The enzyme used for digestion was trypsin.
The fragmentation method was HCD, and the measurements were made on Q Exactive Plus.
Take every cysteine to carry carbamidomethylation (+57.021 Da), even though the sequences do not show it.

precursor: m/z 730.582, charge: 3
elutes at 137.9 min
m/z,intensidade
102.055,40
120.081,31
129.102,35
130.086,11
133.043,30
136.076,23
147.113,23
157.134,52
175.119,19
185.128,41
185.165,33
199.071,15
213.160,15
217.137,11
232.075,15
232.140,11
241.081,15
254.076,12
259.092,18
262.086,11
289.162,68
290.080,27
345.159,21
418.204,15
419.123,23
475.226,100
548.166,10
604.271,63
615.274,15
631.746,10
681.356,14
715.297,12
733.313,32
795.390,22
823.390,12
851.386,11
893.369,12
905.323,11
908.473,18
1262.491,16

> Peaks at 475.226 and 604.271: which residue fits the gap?
Here the gap is 129.045, a match for glutamate (E) with its residue mass of 129.043.

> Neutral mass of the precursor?
Subtract 1.00728 from the m/z and multiply the result by 3: 2188.724 Da.

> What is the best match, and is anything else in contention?
IACEEEFS[Phospho]DS[Phospho]EEEGEGGR
Estimated confidence: very strong, 99%

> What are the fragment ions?
175.119 y1 +R
232.140 y2 +G
289.162 y3 +G
418.204 y4 +E
475.226 y5 +G
604.271 y6 +E
733.313 y7 +E
185.128 b2 +IA
345.159 b3 +C
715.297 y7-H2O
157.134 a2
232.075 internal AC
241.081 internal EE-H2O
259.092 internal EE
262.086 internal CE-CO
290.080 internal CE
419.123 internal CEE
548.166 internal CEEE
102.055 immonium E
120.081 immonium F
133.043 immonium C(cam)

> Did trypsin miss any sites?
None.

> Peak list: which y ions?
y1, y2, y3, y4, y5, y6 and y7.

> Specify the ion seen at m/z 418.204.
The signal at m/z 418.204 is annotated y4: the last 4 residues (EGGR), charge 1+.